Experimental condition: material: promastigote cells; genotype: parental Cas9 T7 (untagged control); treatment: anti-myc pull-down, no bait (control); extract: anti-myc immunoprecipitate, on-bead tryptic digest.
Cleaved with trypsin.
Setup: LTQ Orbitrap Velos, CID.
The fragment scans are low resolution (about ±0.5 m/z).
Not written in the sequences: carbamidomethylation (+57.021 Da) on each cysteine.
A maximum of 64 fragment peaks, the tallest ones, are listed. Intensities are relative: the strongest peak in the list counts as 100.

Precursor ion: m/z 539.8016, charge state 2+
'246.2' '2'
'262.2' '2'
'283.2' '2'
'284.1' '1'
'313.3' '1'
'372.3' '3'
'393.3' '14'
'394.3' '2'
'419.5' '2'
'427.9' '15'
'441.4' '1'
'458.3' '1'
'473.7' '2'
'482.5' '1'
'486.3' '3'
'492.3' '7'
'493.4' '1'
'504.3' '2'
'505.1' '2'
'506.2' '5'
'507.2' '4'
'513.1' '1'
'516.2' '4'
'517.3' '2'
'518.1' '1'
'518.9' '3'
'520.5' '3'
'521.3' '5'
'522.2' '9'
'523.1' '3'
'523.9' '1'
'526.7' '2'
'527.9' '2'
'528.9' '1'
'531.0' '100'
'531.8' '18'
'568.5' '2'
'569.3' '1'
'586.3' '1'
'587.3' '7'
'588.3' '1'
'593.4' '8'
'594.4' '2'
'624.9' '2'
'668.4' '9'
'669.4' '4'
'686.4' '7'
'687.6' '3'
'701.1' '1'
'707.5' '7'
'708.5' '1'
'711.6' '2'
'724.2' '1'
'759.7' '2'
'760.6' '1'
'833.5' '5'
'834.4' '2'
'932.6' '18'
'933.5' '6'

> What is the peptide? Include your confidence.
- (pyro)-QIFNTVFVK: confident, 99%

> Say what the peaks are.
m/z 246.2: y2
m/z 372.3: b3
m/z 393.3: y3
m/z 394.3: y3 isotope
m/z 427.9: y7++
m/z 486.3: b4
m/z 492.3: y4
m/z 493.4: y4 isotope
m/z 531.0: precursor-H2O++
m/z 587.3: b5
m/z 588.3: b5 isotope
m/z 593.4: y5
m/z 594.4: y5 isotope
m/z 668.4: b6-H2O
m/z 686.4: b6
m/z 687.6: b6 isotope
m/z 707.5: y6
m/z 708.5: y6 isotope
m/z 833.5: b7
m/z 834.4: b7 isotope
m/z 932.6: b8
m/z 933.5: b8 isotope

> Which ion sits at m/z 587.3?
At m/z 587.3: b5, corresponding to the first 5 residues (QIFNT), charge 1+.

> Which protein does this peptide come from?
Putative 60S ribosomal protein L7 (LINJ_26_0150, A4I1V4), residues 139 to 147 (not unique: other genes encoding it, 2).